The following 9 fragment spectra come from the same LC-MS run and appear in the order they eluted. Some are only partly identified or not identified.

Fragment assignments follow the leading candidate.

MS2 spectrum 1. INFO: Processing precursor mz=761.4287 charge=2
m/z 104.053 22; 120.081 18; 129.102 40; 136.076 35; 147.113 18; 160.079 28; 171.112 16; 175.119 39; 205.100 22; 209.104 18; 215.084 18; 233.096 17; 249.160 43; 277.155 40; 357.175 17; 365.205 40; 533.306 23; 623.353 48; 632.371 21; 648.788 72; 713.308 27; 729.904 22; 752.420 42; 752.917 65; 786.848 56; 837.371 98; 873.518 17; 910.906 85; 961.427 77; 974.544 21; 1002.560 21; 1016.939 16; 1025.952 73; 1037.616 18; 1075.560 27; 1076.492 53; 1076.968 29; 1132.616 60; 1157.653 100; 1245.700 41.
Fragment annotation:
- 129.10: y1-H2O
- 136.08: Y immonium
- 147.11: y1
- 249.16: a2
- 277.16: b2
- 623.35: y12++
- 752.42: precursor-H2O++
- 752.92: precursor-NH3++
- 974.54: y9
- 1132.62: y11
- 1245.70: y12
Shortlist: {"YLLGTSIARPCISK": "90%"}
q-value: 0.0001; Stretches of unproven order: Y1-L2, G4-T5, S6-S13

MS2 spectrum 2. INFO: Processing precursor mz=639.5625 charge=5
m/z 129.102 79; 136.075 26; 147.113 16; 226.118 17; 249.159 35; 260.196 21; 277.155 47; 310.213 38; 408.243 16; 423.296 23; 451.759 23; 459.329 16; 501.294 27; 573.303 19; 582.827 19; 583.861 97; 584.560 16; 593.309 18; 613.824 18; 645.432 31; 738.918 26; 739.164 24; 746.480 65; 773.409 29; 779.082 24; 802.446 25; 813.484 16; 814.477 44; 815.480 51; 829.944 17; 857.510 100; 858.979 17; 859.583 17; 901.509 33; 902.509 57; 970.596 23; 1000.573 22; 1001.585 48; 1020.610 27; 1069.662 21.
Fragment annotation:
- 129.10: y1-H2O
- 147.11: y1
- 226.12: b2-NH3
- 459.33: y4
- 645.43: y6
- 746.48: y7
- 779.08: b23+++
Shortlist: {"NKPHVNVGTIGHVDHGKTSLTAAITSVLAKK": "60%"}
Looks chimeric with: IPVLPSGKLDIK [z=2] - y2 260.20, b3 310.21, b4 423.30, y8 857.51, y9 970.60, b10 1020.61, y10 1069.66

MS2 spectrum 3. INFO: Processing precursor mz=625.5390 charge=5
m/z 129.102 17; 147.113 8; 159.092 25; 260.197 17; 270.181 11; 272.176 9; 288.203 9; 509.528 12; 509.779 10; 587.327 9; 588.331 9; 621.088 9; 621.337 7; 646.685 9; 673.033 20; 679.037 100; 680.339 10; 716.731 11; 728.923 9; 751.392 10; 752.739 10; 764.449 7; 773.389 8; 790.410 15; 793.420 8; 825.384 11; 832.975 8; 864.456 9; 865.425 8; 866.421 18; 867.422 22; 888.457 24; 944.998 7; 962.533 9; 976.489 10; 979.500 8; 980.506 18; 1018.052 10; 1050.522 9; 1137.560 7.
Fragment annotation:
- 129.10: y1-H2O
- 147.11: y1
- 159.09: W immonium
- 260.20: y2
- 646.69: y18+++
- 679.04: y19+++
- 716.73: y20+++
- 728.92: y13++
- 764.45: y14++
- 773.39: b7-NH3
- 790.41: b7
- 832.98: y15++
- 976.49: b8
- 1018.05: y19++
Shortlist: {"QKGYEALWLPGTDHAGIATQVRVEKDLK": "90%"}
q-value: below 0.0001; Stretches of unproven order: Q1-L7, G11-D13, G16-D26

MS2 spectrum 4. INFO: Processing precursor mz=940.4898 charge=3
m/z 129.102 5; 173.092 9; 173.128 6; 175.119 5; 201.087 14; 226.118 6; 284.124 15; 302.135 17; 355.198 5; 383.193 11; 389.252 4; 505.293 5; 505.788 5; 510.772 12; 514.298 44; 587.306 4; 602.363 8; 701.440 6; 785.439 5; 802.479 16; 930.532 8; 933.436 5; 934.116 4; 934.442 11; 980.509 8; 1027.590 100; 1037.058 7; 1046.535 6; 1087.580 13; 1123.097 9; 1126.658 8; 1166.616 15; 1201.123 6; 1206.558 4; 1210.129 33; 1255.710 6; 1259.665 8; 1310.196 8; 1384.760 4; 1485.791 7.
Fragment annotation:
- 173.09: a2
- 175.12: y1
- 201.09: b2
- 226.12: internal PQ
- 284.12: b3-H2O
- 302.14: b3
- 383.19: b4-H2O
- 389.25: y3
- 505.29: y9-H2O++
- 505.79: y9-NH3++
- 514.30: y9++
- 602.36: y5
- 701.44: y6
- 802.48: y7
- 930.53: y8
- 980.51: y17++
- 1027.59: y9
- 1037.06: y18++
- 1087.58: y19++
- 1123.10: y20++
- 1126.66: y10
- 1166.62: y21++
- 1201.12: y22-H2O++
- 1206.56: b12
- 1210.13: y22++
- 1255.71: y11
- 1259.67: y23++
- 1310.20: y24++
- 1384.76: y12
- 1485.79: y13
Shortlist: {"AETVSSATLTNMKTEEVPQTVNVITR": "99%"}
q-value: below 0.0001; Stretches of unproven order: A1-E2, T10-M12, N22-V23, I24-T25

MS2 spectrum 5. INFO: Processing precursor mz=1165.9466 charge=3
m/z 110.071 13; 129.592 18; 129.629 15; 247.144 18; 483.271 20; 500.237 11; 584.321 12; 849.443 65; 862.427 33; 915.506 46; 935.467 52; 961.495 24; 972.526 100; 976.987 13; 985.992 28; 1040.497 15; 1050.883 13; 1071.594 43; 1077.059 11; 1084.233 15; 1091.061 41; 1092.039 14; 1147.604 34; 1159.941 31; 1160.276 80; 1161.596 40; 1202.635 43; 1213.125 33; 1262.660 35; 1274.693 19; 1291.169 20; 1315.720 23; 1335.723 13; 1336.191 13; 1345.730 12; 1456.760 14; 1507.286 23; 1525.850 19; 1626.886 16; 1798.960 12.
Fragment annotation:
- 110.07: H immonium
- 247.14: b2
- 483.27: b4
- 584.32: b5
- 849.44: b14++
- 915.51: y9
- 935.47: b16++
- 972.53: y10
- 976.99: b17-H2O++
- 985.99: b17++
- 1050.88: y29+++
- 1071.59: y11
- 1091.06: b19++
- 1147.60: b20++
- 1159.94: precursor-H2O+++
- 1160.28: precursor-NH3+++
- 1202.64: y12
- 1213.13: b21++
- 1262.66: b22++
- 1291.17: b23++
- 1315.72: y13
- 1456.76: y27++
- 1507.29: y28++
- 1525.85: y15
- 1798.96: y18
Shortlist: {"VFVHTNKNFRLPEDGDTPIIMVGPGTGIAPFR": "90%"}
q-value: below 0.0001; Stretches of unproven order: V1-F2, N6-D14, G15-D16, P18-I19, P24-R32
Looks chimeric with: EVAEALADSTAISIVGGGDSVTAAK [z=2] - b5 500.24, y10 862.43, y11 961.50, y14 1274.69, y15 1345.73

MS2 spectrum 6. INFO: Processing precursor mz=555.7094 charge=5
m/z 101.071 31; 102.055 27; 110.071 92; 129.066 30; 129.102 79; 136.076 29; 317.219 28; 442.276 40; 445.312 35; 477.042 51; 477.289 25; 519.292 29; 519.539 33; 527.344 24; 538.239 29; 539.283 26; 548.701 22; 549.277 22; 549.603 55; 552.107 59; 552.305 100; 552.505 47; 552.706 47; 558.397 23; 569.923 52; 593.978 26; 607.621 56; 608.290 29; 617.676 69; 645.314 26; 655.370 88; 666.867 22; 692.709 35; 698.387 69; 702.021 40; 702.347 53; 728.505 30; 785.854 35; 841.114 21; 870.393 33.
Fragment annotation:
- 102.06: a1
- 110.07: H immonium
- 129.10: y1-H2O
- 136.08: Y immonium
- 317.22: y3
- 445.31: y4
- 552.11: precursor-H2O^5
- 552.31: precursor-NH3^5
- 552.51: precursor-NH3^5 isotope
- 552.71: precursor-NH3^5 2nd isotope
- 558.40: y5
- 569.92: b14+++
- 607.62: b15+++
- 645.31: b16+++
- 702.02: b18+++
- 728.51: y7
- 785.85: b13++
- 870.39: b7
Shortlist: {"EADRFNHHYIGTEHLLLGLLKLGK": "90%"}
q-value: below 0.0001; Stretches of unproven order: E1-H7, H8-E13, L22-K24

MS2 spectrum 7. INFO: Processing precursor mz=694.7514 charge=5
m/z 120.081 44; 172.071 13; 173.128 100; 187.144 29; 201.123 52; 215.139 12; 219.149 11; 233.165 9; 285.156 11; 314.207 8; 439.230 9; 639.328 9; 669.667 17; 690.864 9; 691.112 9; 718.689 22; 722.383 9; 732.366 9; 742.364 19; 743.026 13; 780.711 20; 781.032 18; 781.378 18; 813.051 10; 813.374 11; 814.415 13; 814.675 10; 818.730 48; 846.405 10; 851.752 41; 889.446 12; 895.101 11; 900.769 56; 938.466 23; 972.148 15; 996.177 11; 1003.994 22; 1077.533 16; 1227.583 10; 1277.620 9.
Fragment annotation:
- 120.08: F immonium
- 172.07: internal GN
- 173.13: a2
- 187.14: internal TL-CO
- 201.12: b2
- 215.14: internal TL
- 285.16: internal LGN
- 314.21: b3
- 669.67: y19+++
- 718.69: y20+++
- 732.37: y6
- 742.36: y21+++
- 780.71: y22+++
- 814.42: y7-NH3
- 818.73: y23+++
- 851.75: y24+++
- 889.45: y16++
- 900.77: y25+++
- 938.47: y26+++
- 972.15: y27+++
- 1003.99: y19++
- 1077.53: y20++
- 1227.58: y23++
Shortlist: {"SLLGNATLFVNDAFGTAHRAHASTEGVTHFAEK": "90%"}
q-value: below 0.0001; Stretches of unproven order: S1-L2, G4-A6, G15-A17, H18-V27, T28-K33

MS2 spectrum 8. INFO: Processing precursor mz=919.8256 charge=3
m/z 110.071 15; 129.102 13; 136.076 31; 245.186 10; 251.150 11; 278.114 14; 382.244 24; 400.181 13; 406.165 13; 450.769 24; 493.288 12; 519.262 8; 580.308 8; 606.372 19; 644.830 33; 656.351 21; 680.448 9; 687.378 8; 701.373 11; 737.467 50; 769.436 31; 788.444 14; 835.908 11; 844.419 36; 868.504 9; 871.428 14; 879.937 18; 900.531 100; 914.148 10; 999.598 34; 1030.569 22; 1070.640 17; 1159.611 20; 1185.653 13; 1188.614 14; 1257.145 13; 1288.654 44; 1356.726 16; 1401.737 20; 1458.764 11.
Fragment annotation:
- 110.07: H immonium
- 136.08: Y immonium
- 245.19: y2
- 251.15: internal IH
- 278.11: b2
- 382.24: y3
- 400.18: internal LGND
- 450.77: y8++
- 580.31: b9++
- 644.83: b10++
- 680.45: y6
- 701.37: b11++
- 737.47: y7
- 788.44: b6
- 835.91: b14-NH3++
- 844.42: b14++
- 871.43: b15-NH3++
- 879.94: b15++
- 900.53: y8
- 914.15: precursor-NH3+++
- 999.60: y9
- 1030.57: b8
- 1070.64: y10
- 1159.61: b9
- 1185.65: y11
- 1188.61: b21++
- 1257.15: b22++
- 1288.65: b10
- 1356.73: y13
- 1401.74: b11
- 1458.76: b12
Shortlist: {"YNQLLRIEEELGNDAVYGGKIHIL": "99%"}
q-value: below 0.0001; Stretches of unproven order: Y1-N2, Q3-R6, I7-E8, G19-I21

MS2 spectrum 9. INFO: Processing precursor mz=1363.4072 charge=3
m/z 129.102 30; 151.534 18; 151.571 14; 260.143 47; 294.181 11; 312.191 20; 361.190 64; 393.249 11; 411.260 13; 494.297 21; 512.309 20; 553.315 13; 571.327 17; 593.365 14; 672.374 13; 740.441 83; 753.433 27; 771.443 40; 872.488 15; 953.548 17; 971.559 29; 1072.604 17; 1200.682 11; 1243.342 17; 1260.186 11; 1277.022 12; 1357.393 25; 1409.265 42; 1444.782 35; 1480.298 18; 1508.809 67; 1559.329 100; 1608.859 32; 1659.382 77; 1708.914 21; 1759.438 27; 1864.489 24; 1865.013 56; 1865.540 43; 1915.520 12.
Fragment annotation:
- 260.14: b2
- 294.18: internal TPI-H2O
- 312.19: internal TPI
- 361.19: b3
- 411.26: internal PITV
- 512.31: internal PITVT
- 553.32: b5-H2O
- 571.33: b5
- 672.37: b6
- 740.44: y6
- 753.43: b7-H2O
- 771.44: b7
- 872.49: b8
- 953.55: b9-H2O
- 971.56: b9
- 1072.60: b10
- 1243.34: y36+++
- 1260.19: y23++
- 1277.02: y37+++
- 1357.39: precursor-H2O+++
- 1409.27: y26++
- 1444.78: y27++
- 1480.30: y28++
- 1508.81: y29++
- 1559.33: y30++
- 1608.86: y31++
- 1659.38: y32++
- 1708.91: y33++
- 1759.44: y34++
- 1864.49: y36++
Shortlist: {"MKTPITVTVTGAAGQIAYSLLFRIASGSMLGPDQPINLR": "90%"}
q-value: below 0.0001; Stretches of unproven order: M1-K2, P4-I5, G14-I16, A17-D33, Q34-R39

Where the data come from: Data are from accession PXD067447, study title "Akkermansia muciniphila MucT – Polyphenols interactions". The biological source of the sample is Akkermansia muciniphila ATCC BAA-835. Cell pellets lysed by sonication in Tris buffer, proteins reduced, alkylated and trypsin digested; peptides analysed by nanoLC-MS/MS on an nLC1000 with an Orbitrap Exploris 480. Recorded for this sample: strain: MucT (ATCC BAA-835); material: cells; medium: basal medium; treatment: vehicle control; time: 12 h. For digestion, trypsin was used. For these measurements the instrument was Orbitrap Exploris 480 and fragmentation was done by HCD.